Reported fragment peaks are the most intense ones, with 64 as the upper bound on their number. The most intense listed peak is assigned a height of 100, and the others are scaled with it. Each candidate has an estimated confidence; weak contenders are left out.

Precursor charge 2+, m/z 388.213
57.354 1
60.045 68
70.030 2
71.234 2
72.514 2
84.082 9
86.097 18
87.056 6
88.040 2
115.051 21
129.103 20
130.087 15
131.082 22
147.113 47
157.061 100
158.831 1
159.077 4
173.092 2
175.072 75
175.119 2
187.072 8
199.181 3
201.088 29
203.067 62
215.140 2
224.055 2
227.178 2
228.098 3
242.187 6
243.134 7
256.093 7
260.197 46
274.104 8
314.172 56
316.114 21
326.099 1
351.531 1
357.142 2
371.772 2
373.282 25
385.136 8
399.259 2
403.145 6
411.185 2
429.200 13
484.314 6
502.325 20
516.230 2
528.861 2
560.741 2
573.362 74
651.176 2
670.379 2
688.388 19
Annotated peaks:
147.113	y1
260.197	y2
373.282	y3
502.325	y4
573.362	y5
688.388	y6
203.067	b2
274.104	b3
403.145	b4
516.230	b5
129.103	y1-H2O
130.087	y1-NH3
242.187	y2-H2O
484.314	y4-H2O
670.379	y6-H2O
256.093	b3-H2O
385.136	b4-H2O
60.045	a1
175.072	a2
159.077	int DA-CO
173.092	int AE-CO
187.072	int DA
199.181	int LL-CO
201.088	int AE
215.140	int EL-CO
227.178	int LL
243.134	int EL
314.172	int AEL
316.114	int DAE
429.200	int DAEL
84.082	imm(K-NH3)
86.097	imm(L/I)
88.040	imm(D)
Likeliest peptide: SDAELLK (0.99)
Modified residues: none; Formula: C33H58N8O13; Monoisotopic mass: 774.4123 Da; Intensity explained: 79%; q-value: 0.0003; Source protein: Biotin carboxylase (SMACR_09567, A0A8S8ZG96)

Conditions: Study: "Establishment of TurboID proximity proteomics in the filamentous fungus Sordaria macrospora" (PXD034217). The sample was obtained from Sordaria macrospora. Sample conditions: material: mycelium; medium: Sordaria Westergaard's medium with 50 nM biotin and 40 mg/L arginine; time: 4 days growth; treatment: biotin boost 10 µM, 30 min; extract: biotin affinity purification (Strep-Tactin). Protease: trypsin. Instrument: Q Exactive HF. Fragment m/z values are singly charged equivalents where a charge could be assigned, and as recorded otherwise.